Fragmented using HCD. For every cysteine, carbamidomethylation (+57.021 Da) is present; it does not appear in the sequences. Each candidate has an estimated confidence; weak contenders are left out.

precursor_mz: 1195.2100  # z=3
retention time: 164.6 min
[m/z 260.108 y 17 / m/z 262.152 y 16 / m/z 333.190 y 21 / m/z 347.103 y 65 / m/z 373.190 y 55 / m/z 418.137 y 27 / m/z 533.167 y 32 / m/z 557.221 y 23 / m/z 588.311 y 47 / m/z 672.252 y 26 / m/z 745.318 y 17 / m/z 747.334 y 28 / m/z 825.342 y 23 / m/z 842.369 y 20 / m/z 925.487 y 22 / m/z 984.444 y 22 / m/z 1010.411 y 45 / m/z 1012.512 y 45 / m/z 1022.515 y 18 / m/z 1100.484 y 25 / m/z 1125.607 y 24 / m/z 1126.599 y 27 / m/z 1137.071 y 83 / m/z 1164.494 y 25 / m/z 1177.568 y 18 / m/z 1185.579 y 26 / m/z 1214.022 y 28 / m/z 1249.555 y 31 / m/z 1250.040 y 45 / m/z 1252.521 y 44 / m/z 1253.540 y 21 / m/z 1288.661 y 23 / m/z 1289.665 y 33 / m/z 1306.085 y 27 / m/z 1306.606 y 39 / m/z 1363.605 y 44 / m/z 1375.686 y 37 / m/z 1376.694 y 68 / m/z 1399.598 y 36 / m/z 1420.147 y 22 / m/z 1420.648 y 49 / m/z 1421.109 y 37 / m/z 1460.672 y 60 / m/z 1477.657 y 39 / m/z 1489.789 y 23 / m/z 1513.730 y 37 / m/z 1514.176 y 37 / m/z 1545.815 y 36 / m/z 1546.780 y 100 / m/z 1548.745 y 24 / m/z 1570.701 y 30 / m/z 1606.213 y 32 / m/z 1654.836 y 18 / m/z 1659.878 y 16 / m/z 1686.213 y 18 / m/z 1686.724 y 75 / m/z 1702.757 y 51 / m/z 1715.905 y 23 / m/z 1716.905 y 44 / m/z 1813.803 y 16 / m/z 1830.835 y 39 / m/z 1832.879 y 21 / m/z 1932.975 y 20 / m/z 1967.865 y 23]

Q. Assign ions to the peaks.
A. 262.152 y2+, 333.190 y3+, 825.342 y7+, 1010.411 y9+, 1252.521 y11+, 1399.598 y12+, 1702.757 y15+, 1830.835 y16+, 1967.865 y17+, 984.444 y17++, 1164.494 y20++, 1214.022 y21++, 1249.555 y22++, 1306.085 y23++, 1363.605 y24++, 1420.147 y25++, 1477.657 y26++, 1570.701 y28++, 1606.213 y29++, 1686.213 y30++, 373.190 b3+, 745.318 b7+, 1813.803 y16-NH3+, 347.103 internal-CAD, 1420.648 y25++ iso1

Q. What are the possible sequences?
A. IVCADADLDLAVECAHQGVFFNQGQCCTAASR (secure, 99%)

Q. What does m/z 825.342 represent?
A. m/z 825.342 is identified as y7+, representing the last 7 residues (CCTAASR), charge 1+.

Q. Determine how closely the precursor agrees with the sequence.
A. From the calculated m/z, 1195.1989, an error of +9.3 ppm follows.